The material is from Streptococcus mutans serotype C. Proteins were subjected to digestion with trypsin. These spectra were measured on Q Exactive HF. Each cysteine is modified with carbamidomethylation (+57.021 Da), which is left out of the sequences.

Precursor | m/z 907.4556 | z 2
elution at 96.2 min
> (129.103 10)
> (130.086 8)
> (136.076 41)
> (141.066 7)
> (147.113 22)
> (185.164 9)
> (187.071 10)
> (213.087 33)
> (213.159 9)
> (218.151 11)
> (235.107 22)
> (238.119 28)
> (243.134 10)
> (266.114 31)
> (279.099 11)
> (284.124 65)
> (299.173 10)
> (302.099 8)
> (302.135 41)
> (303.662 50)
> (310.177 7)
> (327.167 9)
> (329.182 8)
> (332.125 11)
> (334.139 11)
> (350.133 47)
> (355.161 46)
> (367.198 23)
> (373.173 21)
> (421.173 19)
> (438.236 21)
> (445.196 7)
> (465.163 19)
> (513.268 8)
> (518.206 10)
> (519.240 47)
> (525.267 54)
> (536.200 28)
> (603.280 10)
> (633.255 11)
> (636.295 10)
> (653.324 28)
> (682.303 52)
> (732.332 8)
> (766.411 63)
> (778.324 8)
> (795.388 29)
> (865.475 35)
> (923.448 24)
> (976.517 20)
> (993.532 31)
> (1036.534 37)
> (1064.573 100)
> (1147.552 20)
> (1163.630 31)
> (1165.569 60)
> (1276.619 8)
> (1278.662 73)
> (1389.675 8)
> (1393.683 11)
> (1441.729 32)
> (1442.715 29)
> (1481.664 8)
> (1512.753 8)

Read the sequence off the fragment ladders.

The precursor's neutral mass is 1812.897 Da, given m/z 907.4556 and charge 2+.

For the y series, read from the C-terminus and start from water plus a proton (19.018):
y1 147.113: +128.095 = K
y2 310.177: +163.064 = Y
y3 367.198: +57.021 = G
y4 438.236: +71.038 = A
y5 525.267: +87.031 = S
y6 653.324: +128.057 = Q
y7 766.411: +113.087 = L/I
y8 865.475: +99.064 = V
y9 993.532: +128.057 = Q
y10 1064.573: +71.041 = A
y11 1163.630: +99.057 = V
y12 1278.662: +115.032 = D
y13 1441.729: +163.067 = Y
y14 1512.753: +71.024 = A
Remaining mass between the last y ion and MH+: 301.15 = a gap of unknown composition

b ladder from the N-terminus, baseline proton = 1.007:
b(n) 302.135: +301.128 = a gap of unknown composition
b(n) 373.173: +71.038 = A

Result: {301.128}AYDVAQVLQSAGYK, incomplete where a mass is shown. Leu and Ile weigh the same, so both are written L.

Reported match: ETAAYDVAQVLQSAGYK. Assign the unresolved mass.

The gap of 301.128 is ETA, calculated 301.127.
Total: 1812.889 Da calculated, 1812.897 Da from the precursor.

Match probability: 99%
Assignments: {"147.113": "y1", "310.177": "y2", "367.198": "y3", "438.236": "y4", "525.267": "y5", "653.324": "y6", "766.411": "y7", "865.475": "y8", "993.532": "y9", "1064.573": "y10", "1163.630": "y11", "1278.662": "y12", "1441.729": "y13", "1512.753": "y14", "302.135": "b3", "373.173": "b4", "129.103": "y1-H2O", "130.086": "y1-NH3", "636.295": "y6-NH3", "976.517": "y9-NH3", "213.087": "b2-H2O", "284.124": "b3-H2O", "355.161": "b4-H2O", "633.255": "b6-H2O", "185.164": "internal VL-CO", "213.159": "internal VL", "235.107": "internal AY", "279.099": "internal YD", "299.173": "internal VAQ", "329.182": "internal LQS", "350.133": "internal AYD", "421.173": "internal AAYD", "136.076": "imm. Y"}